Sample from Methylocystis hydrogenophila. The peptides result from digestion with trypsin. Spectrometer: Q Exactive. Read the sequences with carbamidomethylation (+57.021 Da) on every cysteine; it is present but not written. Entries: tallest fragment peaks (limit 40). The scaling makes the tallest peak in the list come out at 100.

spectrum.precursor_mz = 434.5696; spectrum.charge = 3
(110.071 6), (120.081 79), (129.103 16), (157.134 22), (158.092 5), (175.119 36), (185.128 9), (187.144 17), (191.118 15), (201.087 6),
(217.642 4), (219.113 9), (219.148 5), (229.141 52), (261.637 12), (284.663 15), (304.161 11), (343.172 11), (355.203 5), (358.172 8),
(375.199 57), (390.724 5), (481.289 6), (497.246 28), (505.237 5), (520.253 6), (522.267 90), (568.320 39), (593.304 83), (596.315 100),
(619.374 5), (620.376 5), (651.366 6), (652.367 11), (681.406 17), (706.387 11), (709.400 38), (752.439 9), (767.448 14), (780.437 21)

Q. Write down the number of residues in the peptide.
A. 12 residues in total.

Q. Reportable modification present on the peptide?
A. Negative.

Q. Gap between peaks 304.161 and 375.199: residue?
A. Spacing 71.038 -> alanine (A), residue mass 71.037.

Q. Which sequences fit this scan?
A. DARPGVLAFAER (99%)

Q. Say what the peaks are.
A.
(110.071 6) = n/a, (120.081 79) = F immonium, (129.103 16) = n/a, (157.134 22) = internal-LA-CO, (158.092 5) = y1-NH3, (175.119 36) = y1, (185.128 9) = internal-LA, (187.144 17) = n/a, (191.118 15) = internal-AF-CO, (201.087 6) = internal-AE,
(217.642 4) = n/a, (219.113 9) = internal-AF, (219.148 5) = n/a, (229.141 52) = n/a, (261.637 12) = y4++, (284.663 15) = n/a, (304.161 11) = y2, (343.172 11) = b3, (355.203 5) = b7++, (358.172 8) = y3-NH3,
(375.199 57) = y3, (390.724 5) = b8++, (481.289 6) = n/a, (497.246 28) = b5, (505.237 5) = y4-NH3, (520.253 6) = n/a, (522.267 90) = y4, (568.320 39) = a6, (593.304 83) = y5, (596.315 100) = b6,
(619.374 5) = n/a, (620.376 5) = n/a, (651.366 6) = n/a, (652.367 11) = n/a, (681.406 17) = a7, (706.387 11) = y6, (709.400 38) = b7, (752.439 9) = a8, (767.448 14) = n/a, (780.437 21) = b8